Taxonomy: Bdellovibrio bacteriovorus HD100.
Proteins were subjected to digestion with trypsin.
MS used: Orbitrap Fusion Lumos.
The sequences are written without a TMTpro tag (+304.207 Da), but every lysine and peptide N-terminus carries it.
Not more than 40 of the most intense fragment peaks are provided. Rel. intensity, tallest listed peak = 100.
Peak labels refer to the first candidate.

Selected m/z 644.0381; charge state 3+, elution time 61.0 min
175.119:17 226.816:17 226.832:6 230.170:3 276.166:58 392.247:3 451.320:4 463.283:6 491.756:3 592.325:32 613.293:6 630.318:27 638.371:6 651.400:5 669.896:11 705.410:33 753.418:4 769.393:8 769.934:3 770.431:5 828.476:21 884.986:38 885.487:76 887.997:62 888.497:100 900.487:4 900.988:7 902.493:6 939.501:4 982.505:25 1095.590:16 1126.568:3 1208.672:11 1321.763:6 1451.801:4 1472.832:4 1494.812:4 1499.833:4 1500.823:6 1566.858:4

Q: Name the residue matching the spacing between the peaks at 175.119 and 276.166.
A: They sit 101.047 apart, and that matches threonine (T) (residue mass 101.048).

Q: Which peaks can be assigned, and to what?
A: 175.12 y1, 276.17 y2, 630.32 y5, 885.49 y7, 669.90 y11^2, 769.93 y13^2, 392.25 b1, 463.28 b2, 592.33 b3, 705.41 b4, 613.29 y5-NH3, 769.39 y6-NH3, 982.51 y8-NH3, 491.76 y8-NH3^2, 1095.59 y9-NH3, 1208.67 y10-NH3, 1321.76 y11-NH3, 770.43 y13^2 iso1

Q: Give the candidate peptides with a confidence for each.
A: SAEILINVRPQETR, confident